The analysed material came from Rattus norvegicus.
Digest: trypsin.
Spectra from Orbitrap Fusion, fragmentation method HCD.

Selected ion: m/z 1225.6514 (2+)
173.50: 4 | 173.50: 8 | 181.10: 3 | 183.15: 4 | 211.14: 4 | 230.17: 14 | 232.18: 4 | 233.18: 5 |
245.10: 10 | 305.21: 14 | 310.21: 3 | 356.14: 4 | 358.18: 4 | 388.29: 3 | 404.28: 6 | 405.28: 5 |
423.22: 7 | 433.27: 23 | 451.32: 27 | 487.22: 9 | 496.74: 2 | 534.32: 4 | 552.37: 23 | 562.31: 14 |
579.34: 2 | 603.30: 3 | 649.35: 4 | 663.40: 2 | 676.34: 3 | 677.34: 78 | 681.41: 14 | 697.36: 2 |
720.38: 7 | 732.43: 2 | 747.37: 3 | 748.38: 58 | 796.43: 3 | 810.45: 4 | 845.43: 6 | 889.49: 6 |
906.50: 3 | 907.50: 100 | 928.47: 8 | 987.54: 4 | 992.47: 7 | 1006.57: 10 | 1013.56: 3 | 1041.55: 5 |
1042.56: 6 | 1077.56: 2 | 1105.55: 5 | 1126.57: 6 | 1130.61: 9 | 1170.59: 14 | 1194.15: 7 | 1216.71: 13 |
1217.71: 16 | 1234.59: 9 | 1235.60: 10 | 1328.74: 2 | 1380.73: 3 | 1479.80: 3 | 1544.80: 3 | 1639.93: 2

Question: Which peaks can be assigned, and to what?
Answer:
451.32  y1 +K[TMTpro]
552.37  y2 +T
681.41  y3 +E
810.45  y4 +E
907.50  y5 +P
1006.57  y6 +V
1216.71  y8 +PL
433.27  b1 +[TMTpro]-Q
562.31  b2 +E
677.34  b3 +D
748.38  b4 +A
845.43  b5 +P
992.47  b6 +M[Oxidation]
1105.55  b7 +I
1234.59  b8 +E
663.40  y3-18
889.49  y5-18
928.47  b6-64
1041.55  b7-64
1170.59  b8-64
1380.73  b10-64
1479.80  b11-64
405.28  a1
534.32  a2
649.35  a3
720.38  a4
1077.56  a7
183.15  int(PL-28)
211.14  int(PL)
245.10  int(PM[Oxidation])
310.21  int(PLV)
356.14  int(PEE)
358.18  int(PM[Oxidation]I)
487.22  int(PM[Oxidation]IE)
697.36  int(PM[Oxidation]IEPL)
305.21  whole tag
1217.71  y8 isotope
1235.60  b8 isotope

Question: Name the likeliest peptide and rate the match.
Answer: [TMTpro]-QEDAPM[Oxidation]IEPLVPEETK[TMTpro]
Probability: 0.99
Competing matches: none found

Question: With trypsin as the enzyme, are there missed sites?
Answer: No missed sites.

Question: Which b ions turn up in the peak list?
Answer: b1, b2, b3, b4, b5, b6, b7 and b8.

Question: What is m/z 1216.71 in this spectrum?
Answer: m/z 1216.71 is due to y8, that is, the last 8 residues (PLVPEETK), charge 1+.

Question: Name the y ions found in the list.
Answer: y1, y2, y3, y4, y5, y6 and y8.